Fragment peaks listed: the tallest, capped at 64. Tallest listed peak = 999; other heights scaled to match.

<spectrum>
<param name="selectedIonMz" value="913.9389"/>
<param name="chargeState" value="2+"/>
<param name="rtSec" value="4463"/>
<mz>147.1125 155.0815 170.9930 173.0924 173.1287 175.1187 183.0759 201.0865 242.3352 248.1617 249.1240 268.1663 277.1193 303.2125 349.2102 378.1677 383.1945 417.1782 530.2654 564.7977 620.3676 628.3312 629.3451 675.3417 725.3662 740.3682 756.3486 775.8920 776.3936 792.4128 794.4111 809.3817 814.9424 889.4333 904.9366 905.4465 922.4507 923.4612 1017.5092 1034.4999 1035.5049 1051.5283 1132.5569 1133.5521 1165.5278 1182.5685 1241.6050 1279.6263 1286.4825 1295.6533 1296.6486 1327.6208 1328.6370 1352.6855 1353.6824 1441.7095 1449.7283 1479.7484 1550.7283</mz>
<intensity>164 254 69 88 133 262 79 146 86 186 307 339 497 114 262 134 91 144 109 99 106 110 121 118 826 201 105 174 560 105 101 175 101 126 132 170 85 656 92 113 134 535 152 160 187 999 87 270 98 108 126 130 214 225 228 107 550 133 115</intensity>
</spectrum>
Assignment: FETPGIMQFTNEEKR
How sure: 0.99
Molecular formula: C80H123N21O26S
Share of listed intensity explained: 63%
Bond coverage: 11 of 14
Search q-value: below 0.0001
Protein match: 2-oxoglutarate dehydrogenase complex component E1 (OGDH, Q02218)
Species: Homo sapiens
Observed mass: 1825.863 Da
Order taken from the database: F1-E2, N11-E13
Peak labels: 1182.5685 (y9), 725.3662 (y12(2+)), 923.4612 (y7), 776.3936 (y6), 1449.7283 (y12), 1051.5283 (y8), 277.1193 (b2), 268.1663 (internal-PGI), 249.1240 (a2), 175.1187 (y1), 155.0815 (internal-PG), 1353.6824 (y11 iso1), 1352.6855 (y11), 1165.5278 (y9-NH3), 775.8920 (y13(2+)), 905.4465 (y7-H2O), 378.1677 (b3), 1035.5049 (y8-NH3 iso1), 904.9366 (p-H2O(2+)), 1296.6486 (y10 iso1), 675.3417 (y5), 303.2125 (y2), 1034.4999 (y8-NH3), 1295.6533 (y10)

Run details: Sample origin: Homo sapiens. Sample details: material: retinal pigment epithelium, organelle-enriched fraction; clinical group: no AMD (Minnesota Grading System stage 1). Digest: trypsin. For these measurements the instrument was Orbitrap Fusion Lumos.